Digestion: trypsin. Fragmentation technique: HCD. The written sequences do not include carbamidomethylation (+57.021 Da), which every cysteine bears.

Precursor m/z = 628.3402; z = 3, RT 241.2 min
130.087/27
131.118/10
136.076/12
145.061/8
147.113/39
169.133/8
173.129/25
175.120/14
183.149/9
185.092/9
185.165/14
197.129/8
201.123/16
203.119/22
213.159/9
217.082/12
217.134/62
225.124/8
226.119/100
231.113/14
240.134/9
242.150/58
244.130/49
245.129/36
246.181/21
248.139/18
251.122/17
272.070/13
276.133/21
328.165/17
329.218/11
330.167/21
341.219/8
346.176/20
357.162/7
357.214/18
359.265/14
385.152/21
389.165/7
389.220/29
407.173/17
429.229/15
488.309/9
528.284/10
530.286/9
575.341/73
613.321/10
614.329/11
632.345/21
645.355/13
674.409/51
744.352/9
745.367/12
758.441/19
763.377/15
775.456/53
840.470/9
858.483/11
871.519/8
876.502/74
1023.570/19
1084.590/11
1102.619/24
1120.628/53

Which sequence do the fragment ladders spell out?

Precursor neutral mass is 1881.999 Da (m/z 628.3402, charge state 3+).

In the y series, reading runs from the C-terminus and begins at water plus a proton (19.018):
y1 147.113: +128.095 = K
y2 246.181: +99.068 = V
y3 359.265: +113.084 = L/I
y4 488.309: +129.044 = E
y5 575.341: +87.032 = S
y6 674.409: +99.068 = V
y7 775.456: +101.047 = T
y8 876.502: +101.046 = T
y9 1023.570: +147.068 = F
y10 1120.628: +97.058 = P
Last y ion to MH+: 762.38 = an unread stretch

With a proton (1.007) as the starting point, the b ladder from the N-terminus reads:
b2 145.061: +144.054 = maybe G + S; order not shown
b3 244.130: +99.069 = V
b4 357.214: +113.084 = L/I
b6 632.345: +275.131 = maybe F + Q, or K + M(+15.99); order not shown
b7 763.377: +131.032 = M

That gives [gap 144.054]VL[gap 275.131]MPFTTVSELVK; these steps do not settle the rest. I and L are not distinguished.

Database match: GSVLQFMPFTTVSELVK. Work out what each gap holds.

144.054: GS, 144.053 by calculation
275.131: QF, 275.127 by calculation
The peptide's calculated mass is 1881.991 Da.

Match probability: 99%
Ions assigned: 226.119 b3-H2O, 876.502 y8, 575.341 y5, 217.134 internal PF-CO, 242.150 internal LQ, 775.456 y7, 1120.628 y10, 674.409 y6, 244.130 b3, 147.113 y1, 245.129 internal PF, 389.220 internal LQF, 130.087 y1-NH3, 173.129 internal TV-CO, 1102.619 y10-H2O, 632.345 b6, 330.167 internal SEL, 246.181 y2, 276.133 internal QF, 346.176 internal PFT, 1023.570 y9, 248.139 internal QF-CO, 357.214 b4, 407.173 internal QFM, 328.165 internal PFT-H2O, 201.123 internal TV, 763.377 b7, 185.165 internal VL-CO, 359.265 y3, 745.367 b7-H2O, 217.082 internal SE, 329.218 a4, 614.329 b6-H2O, 488.309 y4, 213.159 internal VL, 341.219 internal VLQ, 145.061 b2